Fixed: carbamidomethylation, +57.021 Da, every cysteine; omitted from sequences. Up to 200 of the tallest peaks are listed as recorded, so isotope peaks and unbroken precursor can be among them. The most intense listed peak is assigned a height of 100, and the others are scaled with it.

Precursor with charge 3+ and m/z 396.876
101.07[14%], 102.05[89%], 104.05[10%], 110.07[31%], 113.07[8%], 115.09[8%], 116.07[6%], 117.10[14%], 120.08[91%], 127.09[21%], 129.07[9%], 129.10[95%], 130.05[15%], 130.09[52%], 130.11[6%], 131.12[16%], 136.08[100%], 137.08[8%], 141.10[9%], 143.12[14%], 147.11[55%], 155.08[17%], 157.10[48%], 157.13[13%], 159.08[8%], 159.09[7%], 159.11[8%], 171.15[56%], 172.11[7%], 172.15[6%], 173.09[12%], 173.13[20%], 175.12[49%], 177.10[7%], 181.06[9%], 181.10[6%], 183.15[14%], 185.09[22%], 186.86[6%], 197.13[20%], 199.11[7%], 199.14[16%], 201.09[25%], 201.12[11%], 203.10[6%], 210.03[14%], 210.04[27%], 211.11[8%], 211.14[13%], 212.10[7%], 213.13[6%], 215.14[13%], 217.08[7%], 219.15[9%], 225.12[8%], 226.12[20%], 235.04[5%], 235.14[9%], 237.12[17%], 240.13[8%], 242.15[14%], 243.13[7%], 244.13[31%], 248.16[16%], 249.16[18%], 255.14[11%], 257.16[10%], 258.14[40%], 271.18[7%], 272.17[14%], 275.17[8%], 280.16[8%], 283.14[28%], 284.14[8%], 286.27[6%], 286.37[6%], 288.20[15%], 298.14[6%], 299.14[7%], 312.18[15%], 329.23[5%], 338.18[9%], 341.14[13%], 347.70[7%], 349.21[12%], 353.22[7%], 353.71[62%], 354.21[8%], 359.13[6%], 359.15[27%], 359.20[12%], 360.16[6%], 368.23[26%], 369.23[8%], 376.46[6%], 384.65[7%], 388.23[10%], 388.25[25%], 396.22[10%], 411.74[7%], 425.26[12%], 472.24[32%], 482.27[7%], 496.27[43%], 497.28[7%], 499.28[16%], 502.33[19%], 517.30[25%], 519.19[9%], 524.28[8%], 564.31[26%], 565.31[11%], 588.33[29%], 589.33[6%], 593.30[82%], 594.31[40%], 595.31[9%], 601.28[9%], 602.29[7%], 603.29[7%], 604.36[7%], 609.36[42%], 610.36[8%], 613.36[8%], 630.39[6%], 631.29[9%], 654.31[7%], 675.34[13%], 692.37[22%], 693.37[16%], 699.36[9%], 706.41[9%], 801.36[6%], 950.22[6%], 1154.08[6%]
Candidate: KDDLEAELQK (0.99)
Mods: none
Monoisotopic mass: 1187.6034 Da
Observed mass: 1187.606 Da
Order taken from the database: K1-D2, A6-E7
Explained peaks: [(101.07, "Imm-Q"), (102.05, "Imm-E"), (129.10, "y_1-H2O"), (130.09, "y_1-NH3"), (130.11, "y_1-H2O 13C"), (147.11, "y_1"), (226.12, "b_2-H2O"), (244.13, "b_2"), (257.16, "y_2-H2O"), (258.14, "y_2-NH3"), (275.17, "y_2"), (341.14, "b_3-H2O"), (359.15, "b_3"), (360.16, "b_3 13C"), (388.25, "y_3"), (472.24, "b_4"), (499.28, "y_4-H2O"), (588.33, "y_5"), (601.28, "b_5"), (602.29, "b_5 13C"), (654.31, "b_6-H2O"), (699.36, "y_6-H2O"), (801.36, "b_7")]

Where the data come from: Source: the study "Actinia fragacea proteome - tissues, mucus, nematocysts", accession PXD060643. In terms of species, the sample is from Actinia fragacea. Sample details: extract: SDT buffer protein extract, trypsin digest. Proteolysis: trypsin. Spectrometer: Q Exactive HF.